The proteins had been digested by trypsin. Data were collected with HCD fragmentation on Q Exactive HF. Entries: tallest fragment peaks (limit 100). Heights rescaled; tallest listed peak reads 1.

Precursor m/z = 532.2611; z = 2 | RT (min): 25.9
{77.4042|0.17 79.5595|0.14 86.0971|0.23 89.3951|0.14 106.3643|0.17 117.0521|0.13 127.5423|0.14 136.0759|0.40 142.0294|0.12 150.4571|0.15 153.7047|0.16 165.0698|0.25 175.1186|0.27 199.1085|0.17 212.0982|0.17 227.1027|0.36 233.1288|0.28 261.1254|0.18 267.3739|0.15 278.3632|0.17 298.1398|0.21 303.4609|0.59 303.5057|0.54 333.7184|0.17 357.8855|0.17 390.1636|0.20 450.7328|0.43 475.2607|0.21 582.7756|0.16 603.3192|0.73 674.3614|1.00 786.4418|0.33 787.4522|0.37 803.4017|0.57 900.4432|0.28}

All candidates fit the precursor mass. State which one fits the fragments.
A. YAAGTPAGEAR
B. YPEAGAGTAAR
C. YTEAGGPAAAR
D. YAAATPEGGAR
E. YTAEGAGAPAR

Candidate B, YPEAGAGTAAR. Match counts for b and y ions: 3 for A, 9 for B, 3 for C, 3 for D and 3 for E.

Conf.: secure, 99%
Peak assignments: immonium Y 136.08; y1 175.12; int. PE-28 199.11; int. PE 227.10; a2 233.13; b2 261.13; int. PEA 298.14; b3 390.16; y10(2+) 450.73; y5 475.26; y7 603.32; y8 674.36; y9 803.40; y10 900.44